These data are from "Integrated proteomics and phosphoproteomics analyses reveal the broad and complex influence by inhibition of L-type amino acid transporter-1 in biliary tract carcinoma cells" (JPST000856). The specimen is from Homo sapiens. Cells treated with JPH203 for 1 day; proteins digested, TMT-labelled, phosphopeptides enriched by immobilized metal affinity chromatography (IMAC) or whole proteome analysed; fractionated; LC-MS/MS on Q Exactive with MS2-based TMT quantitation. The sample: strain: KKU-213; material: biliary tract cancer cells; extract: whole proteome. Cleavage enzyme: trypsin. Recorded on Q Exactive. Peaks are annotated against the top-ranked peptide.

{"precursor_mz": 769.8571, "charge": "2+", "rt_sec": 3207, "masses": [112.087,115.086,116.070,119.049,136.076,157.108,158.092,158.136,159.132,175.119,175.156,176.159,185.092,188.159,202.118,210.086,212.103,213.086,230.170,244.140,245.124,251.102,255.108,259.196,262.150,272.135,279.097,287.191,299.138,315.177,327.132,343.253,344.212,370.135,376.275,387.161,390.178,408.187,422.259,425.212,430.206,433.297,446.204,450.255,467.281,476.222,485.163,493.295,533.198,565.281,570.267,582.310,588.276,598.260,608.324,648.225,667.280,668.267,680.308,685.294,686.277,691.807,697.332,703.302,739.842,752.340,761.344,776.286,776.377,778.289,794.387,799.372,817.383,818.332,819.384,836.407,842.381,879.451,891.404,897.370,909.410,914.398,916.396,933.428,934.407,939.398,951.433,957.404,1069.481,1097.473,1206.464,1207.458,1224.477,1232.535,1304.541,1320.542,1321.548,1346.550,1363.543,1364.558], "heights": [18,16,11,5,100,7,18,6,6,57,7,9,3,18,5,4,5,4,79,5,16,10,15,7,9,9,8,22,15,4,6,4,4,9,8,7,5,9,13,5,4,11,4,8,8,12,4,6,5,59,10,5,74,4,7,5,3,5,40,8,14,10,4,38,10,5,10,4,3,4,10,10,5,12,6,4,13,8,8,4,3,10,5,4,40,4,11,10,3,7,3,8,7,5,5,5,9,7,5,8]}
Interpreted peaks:
mz,ion
175.119,y1 +R
262.150,y2 +S
425.212,y3 +Y
588.276,y4 +Y
703.302,y5 +D
430.206,y6 2+ +R
287.191,b1 +[TMT6plex]-G
450.255,b2 +Y
565.281,b3 +D
680.308,b4 +D
836.407,b5 +R
951.433,b6 +D
476.222,b6 2+
157.108,y1-H2O
158.092,y1-NH3
244.140,y2-H2O
245.124,y2-NH3
408.187,y3-NH3
570.267,y4-H2O
685.294,y5-H2O
686.277,y5-NH3
842.381,y6-NH3
957.404,y7-NH3
819.384,b5-NH3
933.428,b6-H2O
934.407,b6-NH3
1097.473,b7-NH3
259.196,a1
422.259,a2
761.344,prec-NH3 2+
251.102,internal-YS
272.135,internal-DR
279.097,internal-YD
299.138,internal-YY-CO
327.132,internal-YY
387.161,internal-DDR
598.260,internal-RDYY
112.087,imm R-NH3
136.076,imm Y
230.170,intact tag
Proposed peptides:
1. [TMT6plex]-GYDDRDYYSR (prob. 99%)
PTMs: a TMT 6/10/11-plex tag on the N-terminus; Chemical formula: C64[13C]4H96N17[15N]O23; Precursor error: -0.2 ppm; Intensity explained: 67%; Bonds covered: 9 of 9; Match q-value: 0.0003; Protein: Transformer-2 protein homolog beta (TRA2B, P62995); Order not shown by the fragments: none